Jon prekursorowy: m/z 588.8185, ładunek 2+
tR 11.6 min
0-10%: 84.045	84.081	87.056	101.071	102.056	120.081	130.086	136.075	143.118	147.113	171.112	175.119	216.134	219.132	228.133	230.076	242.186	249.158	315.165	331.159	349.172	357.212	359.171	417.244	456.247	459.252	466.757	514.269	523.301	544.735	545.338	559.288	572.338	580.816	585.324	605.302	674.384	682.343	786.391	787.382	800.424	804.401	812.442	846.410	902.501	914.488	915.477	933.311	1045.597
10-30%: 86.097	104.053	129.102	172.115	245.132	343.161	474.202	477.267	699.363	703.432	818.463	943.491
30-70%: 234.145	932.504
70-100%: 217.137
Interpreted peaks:
imm. K-NH3: 84.081
imm. L/I: 86.097
imm. N: 87.056
imm. M: 104.053
y1-H2O: 129.102
y1-NH3: 130.086
y1: 147.113
y2-H2O: 216.134
a2: 217.137
int. IN: 228.133
int. ND: 230.076
y2: 234.145
int. IK: 242.186
b2: 245.132
y3-H2O: 331.159
int. IND: 343.161
y3: 349.172
int. IKD: 357.212
b3: 359.171
int. INDI: 456.247
y4-H2O: 459.252
y8^2: 466.757
b4: 474.202
y4: 477.267
y9^2: 523.301
y5-H2O: 572.338
y6: 703.432
y7: 818.463
y8-H2O: 914.488
y8-NH3: 915.477
y8: 932.504
b8: 943.491
y9: 1045.597
Possible peptides:
1. MINDIIKDSK | 75%
2. MINDILKDSK | 20%
These differ only by I and L, which have the same mass.

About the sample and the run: Sample details: organism: unclassified Chromatiaceae bacterium; strain: isolate SS13; material: cells. Protease: trypsin. The mass spectrometer used for acquisition was Q Exactive HF.